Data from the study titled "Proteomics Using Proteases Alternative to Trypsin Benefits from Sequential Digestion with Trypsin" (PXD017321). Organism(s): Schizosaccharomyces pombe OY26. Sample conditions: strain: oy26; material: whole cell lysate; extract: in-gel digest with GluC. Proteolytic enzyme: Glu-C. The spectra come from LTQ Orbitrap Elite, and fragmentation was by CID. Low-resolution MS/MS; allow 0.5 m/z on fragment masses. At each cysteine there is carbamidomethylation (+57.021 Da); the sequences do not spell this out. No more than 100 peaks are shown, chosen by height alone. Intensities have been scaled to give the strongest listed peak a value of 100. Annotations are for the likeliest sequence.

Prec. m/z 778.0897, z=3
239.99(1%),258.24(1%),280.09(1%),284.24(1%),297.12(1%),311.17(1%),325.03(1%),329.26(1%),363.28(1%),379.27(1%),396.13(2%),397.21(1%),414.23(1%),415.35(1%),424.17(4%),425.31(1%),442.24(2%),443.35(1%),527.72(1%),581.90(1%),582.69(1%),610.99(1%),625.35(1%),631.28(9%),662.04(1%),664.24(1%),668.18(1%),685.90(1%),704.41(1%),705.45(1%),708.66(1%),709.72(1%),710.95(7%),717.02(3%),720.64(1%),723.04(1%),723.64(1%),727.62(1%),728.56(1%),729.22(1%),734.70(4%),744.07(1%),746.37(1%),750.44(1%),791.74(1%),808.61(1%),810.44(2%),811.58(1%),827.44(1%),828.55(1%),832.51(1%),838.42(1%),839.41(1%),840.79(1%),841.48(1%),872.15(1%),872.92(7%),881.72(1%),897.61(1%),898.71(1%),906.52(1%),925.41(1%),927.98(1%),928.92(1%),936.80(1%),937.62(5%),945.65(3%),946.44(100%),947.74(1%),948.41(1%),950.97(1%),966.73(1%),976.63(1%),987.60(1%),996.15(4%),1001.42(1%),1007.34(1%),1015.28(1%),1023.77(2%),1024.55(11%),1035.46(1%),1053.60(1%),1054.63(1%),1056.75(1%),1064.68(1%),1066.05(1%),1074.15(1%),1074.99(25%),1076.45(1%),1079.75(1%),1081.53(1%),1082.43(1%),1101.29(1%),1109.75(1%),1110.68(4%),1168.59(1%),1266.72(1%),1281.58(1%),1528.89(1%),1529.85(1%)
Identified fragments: 946.44 is y16++ | 1074.99 is y19++ +TGV | 717.02 is y19+++ | 424.17 is b5-H2O | 631.28 is y16+++ or b12-H2O++ | 425.31 is b5-H2O 13C
Best candidate: LATGVPIVYHLDKDGKYVSKE
Estimated confidence: 90%
Calculated mass: 2331.2474 Da; Error: -0.1 ppm; Matched intensity: 59%; Backbone bonds with an ion: 2 of 20; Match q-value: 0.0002; Protein match: Phosphoglycerate mutase (gpm1, P36623); Organism: Schizosaccharomyces pombe